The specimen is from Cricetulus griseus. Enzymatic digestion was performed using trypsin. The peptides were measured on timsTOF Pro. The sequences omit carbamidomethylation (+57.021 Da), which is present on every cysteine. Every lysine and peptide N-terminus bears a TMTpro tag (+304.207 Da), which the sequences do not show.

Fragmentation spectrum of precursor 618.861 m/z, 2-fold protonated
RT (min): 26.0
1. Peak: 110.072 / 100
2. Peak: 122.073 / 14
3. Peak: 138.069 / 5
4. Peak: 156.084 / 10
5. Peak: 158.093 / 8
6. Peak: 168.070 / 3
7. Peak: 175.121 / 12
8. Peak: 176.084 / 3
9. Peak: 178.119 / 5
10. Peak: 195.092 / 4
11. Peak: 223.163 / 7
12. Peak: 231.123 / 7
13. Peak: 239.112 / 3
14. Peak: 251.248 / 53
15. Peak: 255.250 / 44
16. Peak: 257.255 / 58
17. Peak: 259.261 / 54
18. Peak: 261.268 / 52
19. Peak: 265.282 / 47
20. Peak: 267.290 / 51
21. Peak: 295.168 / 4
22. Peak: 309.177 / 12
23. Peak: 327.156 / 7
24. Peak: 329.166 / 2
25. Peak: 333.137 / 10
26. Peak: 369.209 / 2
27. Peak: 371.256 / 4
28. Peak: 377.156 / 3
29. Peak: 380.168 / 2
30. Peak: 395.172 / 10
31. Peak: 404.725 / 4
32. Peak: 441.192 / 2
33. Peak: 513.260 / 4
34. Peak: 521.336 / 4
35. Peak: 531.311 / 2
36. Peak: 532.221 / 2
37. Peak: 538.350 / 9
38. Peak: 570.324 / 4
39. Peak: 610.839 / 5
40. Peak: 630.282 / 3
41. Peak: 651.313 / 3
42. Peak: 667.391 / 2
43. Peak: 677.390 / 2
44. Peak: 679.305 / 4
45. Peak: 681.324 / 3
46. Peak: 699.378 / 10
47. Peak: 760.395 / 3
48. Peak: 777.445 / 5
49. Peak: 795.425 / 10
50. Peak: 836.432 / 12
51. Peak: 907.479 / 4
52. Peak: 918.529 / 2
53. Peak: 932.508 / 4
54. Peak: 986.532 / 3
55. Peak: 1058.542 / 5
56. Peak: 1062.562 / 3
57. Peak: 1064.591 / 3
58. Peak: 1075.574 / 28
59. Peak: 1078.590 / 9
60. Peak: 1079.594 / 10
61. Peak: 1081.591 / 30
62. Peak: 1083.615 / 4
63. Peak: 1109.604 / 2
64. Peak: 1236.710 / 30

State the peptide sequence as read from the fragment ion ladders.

Neutral precursor mass: 1235.707 Da, from m/z 618.861 at charge 2+.

y series, C-terminal end first, starting from the mass of water plus a proton (19.018):
y1 175.121: +156.103 = R
y? 538.350: +363.229 = a stretch of undetermined residues
y? 667.391: +129.041 = E
The gap from the last y ion to the whole peptide (MH+) is 569.32, which corresponds to possibly H + Q, after taking off the terminal +304.21 (order not shown)

b series, N-terminal residue first, counted from a proton (1.007):
b2 570.324: +569.317 = possibly H + Q, after taking off the terminal +304.21 (order not shown)
b3 699.378: +129.054 = E
b4 836.432: +137.054 = H
Between the last b ion and the whole peptide (MH+ - H2O): 382.27 = a stretch of undetermined residues

Joining the ladders at b 836.432 and y 175.121: 226.17 = a gap consistent with L/I + L/I

So far the sequence reads {569.317}EH{226.17}R, with masses in place of the unread parts.

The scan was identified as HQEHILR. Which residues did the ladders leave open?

569.317: (+304.21)-HQ, 569.325 by calculation
226.17: IL, 226.168 by calculation
Calculated mass 1235.706 Da; observed 1235.707 Da.

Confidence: 0.90
Assignments: 110.072 (imm. H), 158.093 (y1-NH3), 175.121 (y1), 377.156 (int. QEH-H2O), 395.172 (int. QEH), 538.350 (y4), 570.324 (b2), 667.391 (y5), 699.378 (b3), 777.445 (y6-H2O), 836.432 (b4), 932.508 (b5-NH3)